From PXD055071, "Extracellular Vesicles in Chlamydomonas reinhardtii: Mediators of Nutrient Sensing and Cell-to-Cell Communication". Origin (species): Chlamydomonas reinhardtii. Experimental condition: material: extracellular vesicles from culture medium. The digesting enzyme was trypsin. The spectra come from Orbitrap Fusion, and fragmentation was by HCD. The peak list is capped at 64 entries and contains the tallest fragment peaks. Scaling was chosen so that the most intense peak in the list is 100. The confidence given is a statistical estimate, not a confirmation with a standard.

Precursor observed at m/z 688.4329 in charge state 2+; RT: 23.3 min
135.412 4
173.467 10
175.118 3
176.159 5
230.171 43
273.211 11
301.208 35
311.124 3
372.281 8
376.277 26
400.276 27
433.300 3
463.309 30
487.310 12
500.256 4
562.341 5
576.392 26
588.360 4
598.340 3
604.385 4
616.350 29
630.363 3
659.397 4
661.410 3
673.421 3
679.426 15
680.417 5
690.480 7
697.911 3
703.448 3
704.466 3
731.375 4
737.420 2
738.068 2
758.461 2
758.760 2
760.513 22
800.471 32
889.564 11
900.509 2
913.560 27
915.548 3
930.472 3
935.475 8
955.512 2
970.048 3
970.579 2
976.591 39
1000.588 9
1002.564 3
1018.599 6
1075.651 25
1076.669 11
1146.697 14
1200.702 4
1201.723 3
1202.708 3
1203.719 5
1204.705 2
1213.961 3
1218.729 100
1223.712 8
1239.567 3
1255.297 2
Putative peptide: [+229.1629]-AVSEALLSK[+229.1629] (99%)
Modified residues: a TMT 6/10/11-plex tag on the N-terminus and a TMT 6/10/11-plex tag on K9 | Elemental formula: C56[13C]8H112N12[15N]2O18 | Calculated mass: 1374.8488 Da | Error: +1.8 ppm | Intensity explained: 61% | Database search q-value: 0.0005 | Protein: 6-phosphogluconolactonase (CHLRE_01g034400v5, A0A2K3E6Y0) | Position in protein: 192-200 | Organism: Chlamydomonas reinhardtii | Observed mass: 1374.851 Da | Residues whose order the peaks leave open: A5-L6
Fragment annotation:
| m/z | ion |
|---|---|
| 230.171 | intact tag |
| 273.211 | a1 |
| 301.208 | b1 |
| 372.281 | a2 |
| 376.277 | y1 |
| 400.276 | b2 |
| 463.309 | y2 |
| 487.310 | b3 |
| 576.392 | y3 |
| 588.360 | a4 |
| 598.340 | b4-H2O |
| 616.350 | b4 |
| 679.426 | p-H2O^2 |
| 760.513 | y5 |
| 800.471 | b6 |
| 889.564 | y6 |
| 913.560 | b7 |
| 976.591 | y7 |
| 1000.588 | b8 |
| 1075.651 | y8 |